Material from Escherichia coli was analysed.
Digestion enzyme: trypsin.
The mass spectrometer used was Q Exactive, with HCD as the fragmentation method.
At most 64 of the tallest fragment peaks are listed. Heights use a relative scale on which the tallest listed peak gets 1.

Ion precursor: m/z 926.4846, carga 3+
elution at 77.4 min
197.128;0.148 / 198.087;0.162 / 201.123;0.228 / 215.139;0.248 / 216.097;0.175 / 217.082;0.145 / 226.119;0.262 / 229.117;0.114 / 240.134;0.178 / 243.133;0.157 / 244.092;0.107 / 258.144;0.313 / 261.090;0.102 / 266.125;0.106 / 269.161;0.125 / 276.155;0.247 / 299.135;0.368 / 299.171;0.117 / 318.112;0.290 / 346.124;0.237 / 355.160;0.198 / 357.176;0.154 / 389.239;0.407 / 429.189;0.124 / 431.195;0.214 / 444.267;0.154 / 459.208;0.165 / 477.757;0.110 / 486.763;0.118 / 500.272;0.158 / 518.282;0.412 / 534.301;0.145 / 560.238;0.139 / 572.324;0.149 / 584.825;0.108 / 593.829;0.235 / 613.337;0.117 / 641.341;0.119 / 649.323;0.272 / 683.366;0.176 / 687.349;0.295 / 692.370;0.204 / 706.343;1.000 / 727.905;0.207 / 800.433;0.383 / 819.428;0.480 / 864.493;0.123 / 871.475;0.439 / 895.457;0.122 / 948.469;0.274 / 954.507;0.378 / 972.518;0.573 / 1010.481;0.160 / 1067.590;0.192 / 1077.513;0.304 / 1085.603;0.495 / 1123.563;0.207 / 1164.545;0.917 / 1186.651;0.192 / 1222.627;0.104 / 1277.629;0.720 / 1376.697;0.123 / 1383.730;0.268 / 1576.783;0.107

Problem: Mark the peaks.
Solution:
706.343 → y6
1164.545 → y10
1277.629 → y11
972.518 → b9
1085.603 → b10
819.428 → y7
871.475 → b8
518.282 → y4
389.239 → y3
800.433 → b7
954.507 → b9-H2O
258.144 → y2-H2O
1077.513 → y9
687.349 → b6
318.112 → internal-GME
948.469 → y8
649.323 → y5
1383.730 → b14-H2O
215.139 → internal-TL
276.155 → y2
346.124 → internal-SEE
593.829 → b11++
201.123 → internal-TV
431.195 → internal-EIGM
692.370 → b14-H2O++
1067.590 → b10-H2O
1186.651 → b11
216.097 → internal-TGG
459.208 → internal-ISEE
198.087 → internal-TGG-H2O
500.272 → y4-H2O
243.133 → internal-EI
444.267 → b4
357.176 → internal-LQD
572.324 → b5
197.128 → internal-TL-H2O
217.082 → internal-SE
534.301 → b10-H2O++
1376.697 → y12
486.763 → b9++
613.337 → b12-H2O++
229.117 → internal-DI
477.757 → b9-H2O++
584.825 → b11-H2O++
244.092 → internal-QD
261.090 → internal-ME

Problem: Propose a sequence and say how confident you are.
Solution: KAMLQDIATLTGGTVISEEIGMELEK [99%]

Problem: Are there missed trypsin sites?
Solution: Cleavage did not occur after K1; the total is 1.

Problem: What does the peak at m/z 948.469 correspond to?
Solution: What appears at m/z 948.469 is y8, namely the last 8 residues (EIGMELEK), charge 1+.

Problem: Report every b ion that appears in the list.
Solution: b4, b5, b6, b7, b8, b9, b10 and b11.